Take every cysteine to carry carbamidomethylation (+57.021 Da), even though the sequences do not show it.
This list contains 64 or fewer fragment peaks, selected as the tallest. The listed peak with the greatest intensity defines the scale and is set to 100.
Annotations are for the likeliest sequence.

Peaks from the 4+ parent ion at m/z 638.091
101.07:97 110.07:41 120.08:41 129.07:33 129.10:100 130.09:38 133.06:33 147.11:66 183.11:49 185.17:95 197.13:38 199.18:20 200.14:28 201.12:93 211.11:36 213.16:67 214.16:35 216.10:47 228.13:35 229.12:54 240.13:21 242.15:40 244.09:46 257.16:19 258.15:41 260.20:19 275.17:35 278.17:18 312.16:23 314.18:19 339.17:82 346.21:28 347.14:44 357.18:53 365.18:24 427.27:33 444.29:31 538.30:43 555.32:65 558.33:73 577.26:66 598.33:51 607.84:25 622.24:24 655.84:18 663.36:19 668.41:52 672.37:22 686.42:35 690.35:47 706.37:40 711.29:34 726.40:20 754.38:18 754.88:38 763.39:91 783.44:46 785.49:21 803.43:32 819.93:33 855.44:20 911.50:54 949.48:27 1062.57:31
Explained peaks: 147.11 [y(1)], 275.17 [y(2)], 346.21 [y(3)], 726.40 [y(6)], 855.44 [y(7)], 598.33 [y(10)++], 655.84 [y(11)++], 706.37 [y(12)++], 763.39 [y(13)++], 819.93 [y(14)++], 200.14 [b(2)], 314.18 [b(3)], 427.27 [b(4)], 555.32 [b(5)], 278.17 [b(5)++], 668.41 [b(6)], 783.44 [b(7)], 911.50 [b(8)], 129.10 [y(1)-H2O], 130.09 [y(1)-NH3], 257.16 [y(2)-H2O], 258.15 [y(2)-NH3], 754.38 [y(13)-H2O++], 754.88 [y(13)-NH3++], 183.11 [b(2)-NH3], 538.30 [b(5)-NH3], 357.18 [QID internal], 101.07 [Imm-Q], 110.07 [Imm-H]
Best hit: KANLQIDQINTDLNLERSHAQK
Confidence: 99%
Modifications: none
Chemical formula: C107H181N35O37
Monoisotopic mass: 2548.3358 Da
Matched intensity: 47%
Bonds covered: 16 of 21
Observed mass: 2548.335 Da
Residues the ladder does not order: K1-A2, L13-L15, R17-H19

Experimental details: The biological material was derived from Mus musculus. The sample: fraction: SAX fraction pH 11. The proteins underwent trypsin digestion. Acquired with HCD fragmentation.